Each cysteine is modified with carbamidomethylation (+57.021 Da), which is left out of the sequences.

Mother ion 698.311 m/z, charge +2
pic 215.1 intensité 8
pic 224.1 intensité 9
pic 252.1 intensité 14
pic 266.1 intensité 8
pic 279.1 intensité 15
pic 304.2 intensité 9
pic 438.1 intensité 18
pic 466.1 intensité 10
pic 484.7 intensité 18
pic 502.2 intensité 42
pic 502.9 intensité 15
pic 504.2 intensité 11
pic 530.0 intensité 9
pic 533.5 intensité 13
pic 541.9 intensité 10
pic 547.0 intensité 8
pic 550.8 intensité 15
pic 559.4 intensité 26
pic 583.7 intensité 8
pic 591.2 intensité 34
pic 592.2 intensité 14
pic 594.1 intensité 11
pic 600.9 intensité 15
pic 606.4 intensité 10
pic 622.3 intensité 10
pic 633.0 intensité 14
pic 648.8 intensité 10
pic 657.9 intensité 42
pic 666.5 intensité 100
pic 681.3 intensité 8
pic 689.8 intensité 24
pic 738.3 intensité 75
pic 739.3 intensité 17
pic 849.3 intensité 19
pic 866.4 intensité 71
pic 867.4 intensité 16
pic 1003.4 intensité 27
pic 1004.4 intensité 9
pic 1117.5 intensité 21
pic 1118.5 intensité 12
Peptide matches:
  MM[+15.9949]NHQFSSLER [80%]
  M[+15.9949]MNHQFSSLER [15%]
Same sequence; the site is what is uncertain.
Taxon: Bacillus subtilis
Measured neutral mass: 1394.607 Da
Assigned peaks (best match): y6 = 738.3, y7 = 866.4, y8++ = 502.2, y5 = 591.2, y8 = 1003.4, y9++ = 559.4, y9 = 1117.5, y7-NH3 = 849.3, y6 isotope = 739.3, y7 isotope = 867.4, b2 = 279.1, y5 isotope = 592.2, y9 isotope = 1118.5, y4 = 504.2, b4 = 530.0, y2 = 304.2, y8 isotope = 1004.4, b9++ = 547.0

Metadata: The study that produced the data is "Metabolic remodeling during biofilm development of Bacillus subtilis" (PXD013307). Source species: Bacillus subtilis subsp. subtilis NCIB 3610 = ATCC 6051 = DSM 10. Sample details: strain: NCIB 3610; material: pellicle biofilm cells; time: 28 h. Enzymatic digestion was performed using trypsin. Fragmentation | HCD. Fragment tolerance: 0.5 m/z.